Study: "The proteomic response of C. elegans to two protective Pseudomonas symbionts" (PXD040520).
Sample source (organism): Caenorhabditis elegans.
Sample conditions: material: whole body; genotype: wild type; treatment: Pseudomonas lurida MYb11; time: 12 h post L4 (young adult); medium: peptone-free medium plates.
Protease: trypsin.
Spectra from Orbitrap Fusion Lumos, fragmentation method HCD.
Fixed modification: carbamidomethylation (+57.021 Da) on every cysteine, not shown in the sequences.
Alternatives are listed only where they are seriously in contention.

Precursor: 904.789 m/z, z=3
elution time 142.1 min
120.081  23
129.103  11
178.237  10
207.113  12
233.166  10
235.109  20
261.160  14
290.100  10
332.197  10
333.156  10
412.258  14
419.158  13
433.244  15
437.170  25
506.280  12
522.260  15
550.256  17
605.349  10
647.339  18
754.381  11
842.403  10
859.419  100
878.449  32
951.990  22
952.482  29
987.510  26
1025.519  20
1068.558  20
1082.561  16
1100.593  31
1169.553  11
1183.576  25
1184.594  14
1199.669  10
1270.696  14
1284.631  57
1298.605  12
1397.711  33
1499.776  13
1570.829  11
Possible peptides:
  FSSDILFFGQANDAVLKPDVDTNAK 0.99
Modified residues: none | Elemental formula: C122H186N30O40 | Explained intensity: 65% | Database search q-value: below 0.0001 | Source protein: VWFA domain-containing protein (CELE_T19D12.4, O76836) | Residues: 681-705 | Protein's organism: Caenorhabditis elegans | Measured neutral mass: 2711.345 Da
Fragment ions: y8 = 859.419, y17(2+) = 878.449, y10 = 1100.593, y9 = 987.510, b4 = 437.170, imm(F) = 120.081, y18(2+) = 951.990, y19(2+) = 1025.519, b2 = 235.109, y6 = 647.339, b5 = 550.256, y4 = 433.244, a5 = 522.260, y12 = 1270.696, int. LF = 261.160, y14 = 1499.776, b4-H2O = 419.158, a2 = 207.113, y1-H2O = 129.103, y15 = 1570.829, int. SSD = 290.100, y3 = 332.197, y11 = 1199.669, int. FGQ = 333.156, int. LF-CO = 233.166, y8-NH3 = 842.403